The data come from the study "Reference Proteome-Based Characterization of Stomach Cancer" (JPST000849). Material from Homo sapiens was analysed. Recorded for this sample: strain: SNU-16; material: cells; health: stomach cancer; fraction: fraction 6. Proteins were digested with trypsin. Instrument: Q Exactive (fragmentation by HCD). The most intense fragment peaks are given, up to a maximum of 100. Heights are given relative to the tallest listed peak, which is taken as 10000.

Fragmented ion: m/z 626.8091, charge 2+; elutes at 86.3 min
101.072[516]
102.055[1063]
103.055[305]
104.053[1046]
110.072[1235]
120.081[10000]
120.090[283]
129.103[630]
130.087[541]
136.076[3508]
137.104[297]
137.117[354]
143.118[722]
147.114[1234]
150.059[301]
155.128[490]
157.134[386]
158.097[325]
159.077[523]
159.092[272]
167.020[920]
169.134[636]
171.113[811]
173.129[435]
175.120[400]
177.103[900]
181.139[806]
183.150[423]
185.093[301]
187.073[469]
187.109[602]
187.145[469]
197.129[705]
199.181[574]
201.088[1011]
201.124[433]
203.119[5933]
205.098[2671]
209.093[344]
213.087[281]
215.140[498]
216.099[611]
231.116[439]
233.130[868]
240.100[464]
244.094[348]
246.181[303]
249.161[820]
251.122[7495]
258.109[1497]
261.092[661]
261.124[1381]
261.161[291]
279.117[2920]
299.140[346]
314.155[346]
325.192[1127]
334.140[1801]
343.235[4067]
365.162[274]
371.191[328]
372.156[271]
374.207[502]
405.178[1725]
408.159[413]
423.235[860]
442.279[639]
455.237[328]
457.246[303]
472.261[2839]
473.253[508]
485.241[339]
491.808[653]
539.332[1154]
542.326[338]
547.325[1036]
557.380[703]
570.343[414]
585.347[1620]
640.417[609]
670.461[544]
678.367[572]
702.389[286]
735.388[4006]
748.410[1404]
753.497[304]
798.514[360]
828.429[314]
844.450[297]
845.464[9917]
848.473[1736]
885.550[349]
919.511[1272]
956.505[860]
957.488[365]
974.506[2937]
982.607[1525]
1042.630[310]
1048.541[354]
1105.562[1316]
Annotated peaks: 102.055 -> Imm-E, 104.053 -> Imm-M, 120.081 -> Imm-F, 136.076 -> Imm-Y, 177.103 -> int. FG-CO, 181.139 -> y1, 205.098 -> int. FG, 233.130 -> int. PY-CO, 251.122 -> a2, 261.092 -> int. ME, 261.124 -> int. PY, 261.161 -> int. IF, 279.117 -> b2, 325.192 -> y3, 374.207 -> int. PYI, 408.159 -> b3, 423.235 -> y7²⁺, 455.237 -> y4-NH3, 472.261 -> y4, 585.347 -> y5, 748.410 -> y6, 828.429 -> y7-NH3, 845.464 -> y7, 974.506 -> y8
Candidates, best first:
1. FMEPYIFGSR[Label:13C(6)] | secure
Modified residues: a heavy SILAC label on R10
Chemical formula: C53[13C]6H83N13O15S
Mass error: -1.4 ppm
Intensity explained: 49%
Backbone bonds with an ion: 7 of 9
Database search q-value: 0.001
Protein match: Small ribosomal subunit protein uS2m (MRPS2, Q9Y399)
Measured neutral mass: 1251.604 Da